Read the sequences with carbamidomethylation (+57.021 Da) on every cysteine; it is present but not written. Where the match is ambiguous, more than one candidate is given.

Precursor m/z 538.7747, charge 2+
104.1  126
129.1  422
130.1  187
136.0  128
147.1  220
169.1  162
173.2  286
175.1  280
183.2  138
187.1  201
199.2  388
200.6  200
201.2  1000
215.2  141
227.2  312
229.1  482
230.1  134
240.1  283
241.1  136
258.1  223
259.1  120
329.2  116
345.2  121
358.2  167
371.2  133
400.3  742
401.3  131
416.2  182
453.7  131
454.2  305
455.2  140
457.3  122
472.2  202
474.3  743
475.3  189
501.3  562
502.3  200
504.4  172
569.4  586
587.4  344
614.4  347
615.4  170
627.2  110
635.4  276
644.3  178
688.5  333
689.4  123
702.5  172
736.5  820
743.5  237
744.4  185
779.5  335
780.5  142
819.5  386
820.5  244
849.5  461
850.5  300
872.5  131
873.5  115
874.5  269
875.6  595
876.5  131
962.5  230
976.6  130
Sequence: EQMTIGLER (99%)
Chemical formula: C44H77N13O16S
Calculated monoisotopic mass: 1075.5332 Da
Mass error: +1.5 ppm
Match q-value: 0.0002
Protein: Aspartate--tRNA ligase (aspS, A9A4I4)
Organism: Nitrosopumilus maritimus
Precursor neutral mass: 1075.535 Da
Identified fragments: 104.1 -> M immonium, 175.1 -> y1, 240.1 -> b2-H2O, 258.1 -> b2, 371.2 -> b3-H2O, 400.3 -> y3-NH3, 401.3 -> y3-NH3 M+1, 457.3 -> y4-NH3, 472.2 -> b4-H2O, 474.3 -> y4, 475.3 -> y4 M+1, 587.4 -> y5, 688.5 -> y6, 689.4 -> y6 M+1, 819.5 -> y7, 820.5 -> y7 M+1

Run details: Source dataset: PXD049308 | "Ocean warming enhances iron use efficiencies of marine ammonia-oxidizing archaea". Biological source: Nitrosopumilus maritimus SCM1. The study asks how growth temperature and iron availability interact to shape iron requirements and iron use efficiency in the marine ammonia-oxidizing archaeon Nitrosopumilus maritimus SCM1. Cultures were grown at 23, 27 and 32 °C under low-iron (250 nM) and high-iron (1.25 µM) conditions, and whole-cell proteomes were compared. Sample details: strain: SCM1; material: whole cells; medium: trace metal clean medium with 1 mM ammonia. The digestion used trypsin. The measurements were made on Orbitrap Fusion. Fragment tolerance: 0.5 m/z.